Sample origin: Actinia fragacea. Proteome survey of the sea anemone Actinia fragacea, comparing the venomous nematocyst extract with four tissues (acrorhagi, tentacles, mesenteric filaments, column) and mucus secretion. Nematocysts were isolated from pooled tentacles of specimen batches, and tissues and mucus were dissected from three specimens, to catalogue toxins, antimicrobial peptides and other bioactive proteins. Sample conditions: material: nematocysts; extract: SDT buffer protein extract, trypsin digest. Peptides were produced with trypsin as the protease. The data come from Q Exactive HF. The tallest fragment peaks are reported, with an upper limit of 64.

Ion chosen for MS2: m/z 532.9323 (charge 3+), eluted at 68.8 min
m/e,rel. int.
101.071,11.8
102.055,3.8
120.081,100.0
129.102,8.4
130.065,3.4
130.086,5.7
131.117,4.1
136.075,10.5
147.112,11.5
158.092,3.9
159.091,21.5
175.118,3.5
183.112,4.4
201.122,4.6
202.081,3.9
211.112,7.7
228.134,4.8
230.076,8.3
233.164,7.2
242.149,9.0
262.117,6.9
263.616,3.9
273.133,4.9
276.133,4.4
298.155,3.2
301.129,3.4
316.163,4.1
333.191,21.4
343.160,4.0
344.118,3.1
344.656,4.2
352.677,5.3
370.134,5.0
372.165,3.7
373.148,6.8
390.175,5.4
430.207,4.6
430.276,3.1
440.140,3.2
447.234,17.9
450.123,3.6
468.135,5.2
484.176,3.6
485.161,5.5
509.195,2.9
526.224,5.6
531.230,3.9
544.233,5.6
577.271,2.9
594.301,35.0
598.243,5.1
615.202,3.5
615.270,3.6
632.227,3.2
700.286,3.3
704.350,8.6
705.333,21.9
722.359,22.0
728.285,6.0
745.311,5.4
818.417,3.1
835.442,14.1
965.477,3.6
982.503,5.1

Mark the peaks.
[(147.112, "y1"), (333.191, "y2"), (447.234, "y3"), (594.301, "y4"), (722.359, "y5"), (835.442, "y6"), (982.503, "y7"), (228.134, "b2"), (343.160, "b3"), (544.233, "b5"), (615.270, "b6"), (129.102, "y1-18"), (130.086, "y1-17"), (316.163, "y2-17"), (430.207, "y3-17"), (577.271, "y4-17"), (705.333, "y5-17"), (818.417, "y6-17"), (965.477, "y7-17"), (526.224, "b5-18"), (598.243, "b6-17"), (745.311, "b7-17"), (202.081, "NS internal"), (230.076, "ND internal"), (242.149, "LQ internal"), (262.117, "FN internal"), (273.133, "NW-28 internal"), (276.133, "QF internal"), (301.129, "NW internal"), (344.118, "NDN internal"), (390.175, "QFN internal"), (101.071, "Q immonium"), (120.081, "F immonium"), (159.091, "W immonium")]

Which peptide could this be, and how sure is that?
- LNDNSAFLQFNWK | 99%

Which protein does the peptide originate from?
Spectrin alpha chain, non-erythrocytic 1-like (LOC116308157, A0A6P8J9G7, Actinia tenebrosa), residues 1918 to 1930.

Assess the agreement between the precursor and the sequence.
From the calculated m/z, 532.9317, an error of +1.1 ppm follows.

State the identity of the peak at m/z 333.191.
The identity of the m/z 333.191 peak is y2: the last 2 residues (WK), charge 1+.

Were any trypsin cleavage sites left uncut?
Zero missed sites.